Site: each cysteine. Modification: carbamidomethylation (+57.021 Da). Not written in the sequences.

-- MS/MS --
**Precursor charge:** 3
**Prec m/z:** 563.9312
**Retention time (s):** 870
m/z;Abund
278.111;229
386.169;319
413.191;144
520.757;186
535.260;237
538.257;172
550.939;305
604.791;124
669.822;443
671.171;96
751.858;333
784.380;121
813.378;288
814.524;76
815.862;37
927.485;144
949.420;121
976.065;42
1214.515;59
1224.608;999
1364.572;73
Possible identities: {"STYNPSNLKDEEHR": "probable, 90%"}
Calculated mass: 1688.7754 Da | Explained intensity: 42% | Bonds covered: 4 of 13 | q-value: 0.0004 | Protein: DUF6298 domain-containing protein (Fjoh_4090, A5FCG5) | Location: 301-314 | Species: Flavobacterium johnsoniae | Stretches of unproven order: S1-Y3, P5-S6, N7-L8, K9-R14
Peak annotations:
1224.608: y10
669.822: y11^2
813.378: y6
520.757: y8^2

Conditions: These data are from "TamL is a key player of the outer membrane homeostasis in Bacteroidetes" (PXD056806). organism=Flavobacterium johnsoniae. Experimental condition: medium: CYE medium. The proteins had been digested by trypsin. Acquisition instrument: timsTOF Pro.